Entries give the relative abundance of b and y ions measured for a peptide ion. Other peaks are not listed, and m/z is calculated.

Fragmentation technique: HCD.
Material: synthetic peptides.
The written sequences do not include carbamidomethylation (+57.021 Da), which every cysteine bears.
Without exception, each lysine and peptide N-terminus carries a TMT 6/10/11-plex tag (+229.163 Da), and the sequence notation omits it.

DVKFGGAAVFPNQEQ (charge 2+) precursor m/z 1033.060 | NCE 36
147.076|8 y1
276.119|2 y2
345.197|7 b1
404.178|5 y3
444.266|8 b2
518.221|2 y4
567.340|33 b7²⁺
602.858|100 b8²⁺
615.273|23 y5
652.392|92 b9²⁺
725.927|48 b10²⁺
762.342|10 y6
801.523|14 b3
831.474|7 b12²⁺
895.504|4 b13²⁺
948.592|11 b4
960.025|2 b14²⁺
1005.613|5 b5
1062.635|9 b6
1133.672|23 b7
1204.709|52 b8
1303.777|43 b9
1450.846|25 b10
1661.942|2 b12

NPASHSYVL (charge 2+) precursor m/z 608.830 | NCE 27
231.170|3 y2
344.213|2 b1
368.701|11 b5²⁺
412.217|50 b6²⁺
493.748|78 b7²⁺
512.303|3 b3
543.282|100 b8²⁺
599.335|7 b4
618.325|2 y5
736.394|6 b5
823.426|3 b6

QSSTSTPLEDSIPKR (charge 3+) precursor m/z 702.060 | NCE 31
175.119|9 y1
315.218|10 y3²⁺
358.229|18 b1
371.760|3 y4²⁺
415.276|100 y5²⁺
445.261|6 b2
472.790|25 y6²⁺
532.293|4 b3
537.311|3 y7²⁺
629.430|13 y3
633.341|6 b4
642.380|18 y9²⁺
692.904|4 y10²⁺
720.373|7 b5
736.420|5 y11²⁺
742.514|1 y4
786.943|5 y12²⁺
821.420|29 b6
829.546|7 y5
830.459|9 y13²⁺
873.975|29 y14²⁺
944.573|5 y6
965.530|13 b14²⁺
1031.557|4 b8
1160.600|8 b9
1186.699|2 y8
1275.627|24 b10
1283.752|9 y9
1362.659|3 b11
1475.743|2 b12

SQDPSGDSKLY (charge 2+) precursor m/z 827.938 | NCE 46
317.202|40 b1
445.261|24 b2
560.288|100 b3
652.423|5 y3
657.341|2 b4
739.455|14 y4
744.373|2 b5
854.482|1 y5
911.504|2 y6
916.421|12 b7
998.536|2 y7
1003.453|2 b8
1095.588|7 y8

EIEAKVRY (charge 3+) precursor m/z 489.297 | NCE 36
182.081|8 y1
338.182|3 y2
359.213|41 b1
433.276|24 y5²⁺
437.251|7 y3
472.297|31 b2
497.798|6 y6²⁺
515.321|100 b5²⁺
554.340|24 y7²⁺
564.855|43 b6²⁺
601.339|51 b3
672.377|9 b4
865.546|5 y5
994.588|6 y6

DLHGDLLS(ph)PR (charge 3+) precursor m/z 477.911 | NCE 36
175.119|39 y1
272.172|55 y2
298.174|28 b3²⁺
326.684|12 b4²⁺
345.197|63 b1
384.198|100 b5²⁺
440.740|5 b6²⁺
458.281|69 b2
595.340|4 b3
652.362|2 b4
767.389|8 b5

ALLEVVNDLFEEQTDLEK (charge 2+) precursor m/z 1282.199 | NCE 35
301.207|40 b1
376.276|49 y1
414.291|53 b2
505.318|21 y2
527.375|41 b3
618.402|50 y3
656.418|100 b4
733.429|14 y4
755.486|66 b5
834.477|18 y5
854.555|38 b6
962.536|15 y6
968.598|13 b7
1075.557|1 y16²⁺
1083.625|44 b8
1091.578|17 y7
1196.709|20 b9
1220.621|16 y8
1343.777|9 b10
1367.689|18 y9
1472.820|7 b11
1480.773|20 y10
1595.800|9 y11
1601.862|6 b12
1709.843|16 y12
1729.921|2 b13
1808.911|14 y13
1830.969|1 b14
1907.980|5 y14
1945.996|4 b15

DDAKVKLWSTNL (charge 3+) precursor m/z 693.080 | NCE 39
132.102|10 y1
246.145|12 y2
345.197|72 b1
444.763|14 b4²⁺
460.224|100 b2
494.297|15 b5²⁺
531.261|12 b3
595.361|20 y8²⁺
672.926|28 b6²⁺
729.468|24 b7²⁺
809.508|14 y10²⁺
822.508|9 b8²⁺
866.024|7 b9²⁺
867.022|5 y11²⁺
888.519|12 b4
916.548|6 b10²⁺
987.588|8 b5
1090.646|7 y7
1189.714|6 y8